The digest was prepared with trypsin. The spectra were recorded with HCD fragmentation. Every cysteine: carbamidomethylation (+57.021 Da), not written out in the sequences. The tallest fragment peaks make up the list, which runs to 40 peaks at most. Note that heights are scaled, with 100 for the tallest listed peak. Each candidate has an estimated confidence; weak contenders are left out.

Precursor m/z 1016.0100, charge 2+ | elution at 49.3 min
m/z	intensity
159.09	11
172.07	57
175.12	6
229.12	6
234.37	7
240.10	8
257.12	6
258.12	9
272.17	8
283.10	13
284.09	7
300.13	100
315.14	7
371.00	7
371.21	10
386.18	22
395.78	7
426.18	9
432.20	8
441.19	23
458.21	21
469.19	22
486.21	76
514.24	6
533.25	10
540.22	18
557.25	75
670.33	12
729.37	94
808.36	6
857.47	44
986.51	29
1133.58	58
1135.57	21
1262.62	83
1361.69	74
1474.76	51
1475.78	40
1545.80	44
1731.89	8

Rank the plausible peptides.
(+43.01)-QQWALVEFEKPVTCPR
Confidence: 99%

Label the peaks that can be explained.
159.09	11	imm. W
172.07	57	b(1)
175.12	6	y(1)
229.12	6	internal-VE
234.37	7	n/a
240.10	8	n/a
257.12	6	n/a
258.12	9	internal-WA
272.17	8	y(2)
283.10	13	b(2)-17
284.09	7	n/a
300.13	100	b(2)
315.14	7	n/a
371.00	7	n/a
371.21	10	internal-WAL
386.18	22	internal-QWA
395.78	7	n/a
426.18	9	n/a
432.20	8	y(3)
441.19	23	n/a
458.21	21	a(3)
469.19	22	b(3)-17
486.21	76	b(3)
514.24	6	n/a
533.25	10	y(4)
540.22	18	b(4)-17
557.25	75	b(4)
670.33	12	b(5)
729.37	94	y(6)
808.36	6	n/a
857.47	44	y(7)
986.51	29	y(8)
1133.58	58	y(9)
1135.57	21	n/a
1262.62	83	y(10)
1361.69	74	y(11)
1474.76	51	y(12)
1475.78	40	n/a
1545.80	44	y(13)
1731.89	8	y(14)